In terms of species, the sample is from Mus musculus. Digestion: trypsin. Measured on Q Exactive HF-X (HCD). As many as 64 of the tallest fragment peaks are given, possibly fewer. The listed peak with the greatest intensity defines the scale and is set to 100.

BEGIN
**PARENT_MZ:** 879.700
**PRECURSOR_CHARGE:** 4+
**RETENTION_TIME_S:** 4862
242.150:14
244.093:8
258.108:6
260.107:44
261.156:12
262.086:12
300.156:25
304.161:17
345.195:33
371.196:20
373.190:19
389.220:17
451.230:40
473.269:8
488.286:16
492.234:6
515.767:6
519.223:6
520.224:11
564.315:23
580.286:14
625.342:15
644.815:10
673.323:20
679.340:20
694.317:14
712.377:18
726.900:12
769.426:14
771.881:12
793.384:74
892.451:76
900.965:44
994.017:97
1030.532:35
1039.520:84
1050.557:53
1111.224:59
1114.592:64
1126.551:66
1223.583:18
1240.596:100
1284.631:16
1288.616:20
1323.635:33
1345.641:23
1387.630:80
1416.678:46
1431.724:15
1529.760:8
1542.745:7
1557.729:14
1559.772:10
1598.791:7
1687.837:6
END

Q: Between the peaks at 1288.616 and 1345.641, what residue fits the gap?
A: Measured gap 57.025 versus residue mass 57.021: a match to glycine (G).

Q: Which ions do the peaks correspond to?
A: 242.15 = int LQ | 244.09 = int NE | 258.11 = int EGA | 261.16 = y2 | 300.16 = b3 | 371.20 = b4 | 389.22 = y3 | 488.29 = y4 | 515.77 = b9^2+ | 580.29 = b10^2+ | 625.34 = y5 | 644.82 = b11^2+ | 673.32 = b12^2+ | 712.38 = y6 | 769.43 = b7 | 771.88 = y13-NH3^2+ | 892.45 = y15-NH3^2+ | 900.97 = y15^2+ | 994.02 = y17^2+ | 1030.53 = b9 | 1050.56 = y18^2+ | 1111.22 = y29^3+ | 1114.59 = y20^2+ | 1288.62 = b11 | 1345.64 = b12 | 1416.68 = b13 | 1431.72 = y12 | 1529.76 = b14 | 1542.75 = y13-NH3 | 1559.77 = y13 | 1598.79 = b15-H2O | 1687.84 = y14

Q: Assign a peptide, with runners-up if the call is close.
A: AIDALREFNEEGALSVLQQFKESDLSHVQNK
Posterior probability: 0.99

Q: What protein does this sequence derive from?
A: Heterogeneous nuclear ribonucleoprotein Q (Hnrnpr, Q8VHM5), residues 64 to 94.

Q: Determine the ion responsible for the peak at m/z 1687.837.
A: The peak at m/z 1687.837 is assigned to y14, which represents the last 14 residues (QQFKESDLSHVQNK), charge 1+.

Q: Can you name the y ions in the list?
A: y2, y3, y4, y5, y6, y12, y13, y14, y15, y17, y18, y20 and y29.

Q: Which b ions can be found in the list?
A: b3, b4, b7, b9, b10, b11, b12, b13 and b14.